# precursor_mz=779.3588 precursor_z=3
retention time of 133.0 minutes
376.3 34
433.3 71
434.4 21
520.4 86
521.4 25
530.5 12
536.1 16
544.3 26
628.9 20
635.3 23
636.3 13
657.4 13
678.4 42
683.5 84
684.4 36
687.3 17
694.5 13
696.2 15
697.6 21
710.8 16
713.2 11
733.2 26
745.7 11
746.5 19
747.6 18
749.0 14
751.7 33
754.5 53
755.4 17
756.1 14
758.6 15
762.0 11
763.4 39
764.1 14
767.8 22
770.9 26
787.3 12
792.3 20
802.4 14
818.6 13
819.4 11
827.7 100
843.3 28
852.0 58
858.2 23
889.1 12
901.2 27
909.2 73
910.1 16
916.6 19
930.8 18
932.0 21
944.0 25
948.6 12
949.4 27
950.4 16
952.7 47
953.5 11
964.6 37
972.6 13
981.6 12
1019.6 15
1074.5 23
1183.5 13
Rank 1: [Acetyl]-M[Oxidation]EGC[Carbamidomethyl]VSNLM[Oxidation]VC[Carbamidomethyl]NLAYSGK[TMT6plex], probability 99%
Modifications: acetylation on the N-terminus, oxidation on M1, carbamidomethylation on C4, oxidation on M9, carbamidomethylation on C11 and a TMT 6/10/11-plex tag on K18
Elemental formula: C93[13C]4H159N24[15N]O33S4
Precursor mass error: +1.1 ppm
Explained intensity: 51%
Bonds covered: 9 of 17
Taxon: Homo sapiens
Observed mass: 2335.055 Da
Peak annotations:
827.7 b14^2
520.4 y3
683.5 y4
909.2 b15^2
433.3 y2
754.5 y5
952.7 b16^2
678.4 b11^2
684.4 y4 13C
376.3 y1
949.4 b8
901.2 y14^2
521.4 y3 13C
635.3 b5
434.4 y2 13C
792.3 b13^2
755.4 y5 13C
536.1 b4
950.4 b8 13C
636.3 b5 13C
694.5 y10^2
981.6 y7

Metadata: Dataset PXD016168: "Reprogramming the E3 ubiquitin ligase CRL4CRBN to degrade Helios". Taxon: Homo sapiens. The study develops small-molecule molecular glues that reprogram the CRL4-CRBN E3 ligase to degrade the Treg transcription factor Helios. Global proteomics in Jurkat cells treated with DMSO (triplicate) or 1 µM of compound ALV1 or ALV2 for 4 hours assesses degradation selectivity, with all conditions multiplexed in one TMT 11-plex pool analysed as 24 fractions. Conditions of this sample: run type: fraction series; strain: Jurkat; material: cells; health: T-cell acute lymphoblastic leukemia cell line; time: 4 hours; tmt channels: vehicle (DMSO) x3, ALV1 1 µM, ALV2 1 µM; fraction: 15. The proteins had been digested by trypsin. The mass spectrometer used was Orbitrap Fusion Lumos, with CID as the fragmentation method. Fragment masses are of low resolution, good to about 0.5 m/z.